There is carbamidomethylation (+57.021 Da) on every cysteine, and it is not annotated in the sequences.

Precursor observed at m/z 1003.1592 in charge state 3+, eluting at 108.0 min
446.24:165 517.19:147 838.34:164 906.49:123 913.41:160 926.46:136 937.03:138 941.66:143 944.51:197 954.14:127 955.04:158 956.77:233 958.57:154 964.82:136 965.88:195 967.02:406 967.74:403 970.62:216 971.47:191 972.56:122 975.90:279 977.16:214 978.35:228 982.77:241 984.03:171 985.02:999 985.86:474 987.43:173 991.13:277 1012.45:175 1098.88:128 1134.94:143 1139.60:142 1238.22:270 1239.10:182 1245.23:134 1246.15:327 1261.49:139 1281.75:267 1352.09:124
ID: TLSSSTQASIEIDSLYEGIDFYTSITR(+10)
Confidence: 0.55
Other candidates: something else, 0.45
Measured neutral mass: 3006.456 Da
Fragment ions:
| m/z | ion |
|---|---|
| 1012.45 | y8 |
| 838.34 | y14²⁺ |
| 913.41 | b17²⁺ |
| 958.57 | b10-H2O |
| 1261.49 | b23²⁺ |

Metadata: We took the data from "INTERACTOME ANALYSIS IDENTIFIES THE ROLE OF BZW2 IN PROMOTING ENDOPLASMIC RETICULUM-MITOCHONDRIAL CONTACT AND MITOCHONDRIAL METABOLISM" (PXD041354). The material is from Homo sapiens. Experimental condition: strain: HEK293; material: cells; genotype: stable BZW2 expression; extract: anti-FLAG immunoprecipitation. Proteins were proteolysed with trypsin. Instrument: Orbitrap Fusion, CID. Fragments were measured at unit resolution, so match them within 0.5 m/z.